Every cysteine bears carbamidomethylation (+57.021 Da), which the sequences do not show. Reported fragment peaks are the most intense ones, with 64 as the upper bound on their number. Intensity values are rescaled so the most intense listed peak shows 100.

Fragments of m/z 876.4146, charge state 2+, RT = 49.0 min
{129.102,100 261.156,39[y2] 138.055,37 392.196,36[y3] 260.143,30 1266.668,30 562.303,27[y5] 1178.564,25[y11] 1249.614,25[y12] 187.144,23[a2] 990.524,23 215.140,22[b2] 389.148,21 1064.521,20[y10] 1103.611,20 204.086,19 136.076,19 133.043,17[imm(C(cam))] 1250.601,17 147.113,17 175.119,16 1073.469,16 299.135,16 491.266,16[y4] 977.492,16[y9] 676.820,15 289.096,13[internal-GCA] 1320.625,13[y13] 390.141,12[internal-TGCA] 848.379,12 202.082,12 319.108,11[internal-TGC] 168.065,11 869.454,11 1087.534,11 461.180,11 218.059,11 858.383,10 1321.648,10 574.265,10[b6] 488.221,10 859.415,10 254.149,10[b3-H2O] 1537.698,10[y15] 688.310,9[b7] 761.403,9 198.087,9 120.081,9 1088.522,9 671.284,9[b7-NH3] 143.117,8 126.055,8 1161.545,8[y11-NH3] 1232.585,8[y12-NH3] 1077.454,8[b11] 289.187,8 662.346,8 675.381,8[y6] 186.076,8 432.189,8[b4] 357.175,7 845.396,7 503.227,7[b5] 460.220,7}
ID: ITGCAANSGMNIAVMKN (99%)
Chemical formula: C70H122N22O24S3; Calculated mass: 1750.8164 Da; Error: -1.0 ppm; Explained intensity: 40%; Bond coverage: 11 of 16; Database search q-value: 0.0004; Protein match: C1q domain-containing protein (LOC127368403, A0A8C4E9R9); Protein's organism: Dicentrarchus labrax; Stretches of unproven order: I1-T2, G3-C4, G9-N11, K16-N17

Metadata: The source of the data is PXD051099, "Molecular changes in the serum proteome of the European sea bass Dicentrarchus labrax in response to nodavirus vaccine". Organism: Dicentrarchus labrax. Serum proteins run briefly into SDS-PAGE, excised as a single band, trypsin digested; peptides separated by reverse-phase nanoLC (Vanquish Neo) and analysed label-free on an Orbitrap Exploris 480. Recorded for this sample: material: blood serum. Peptides were generated by digestion with trypsin. Which instrument? Orbitrap Exploris 480.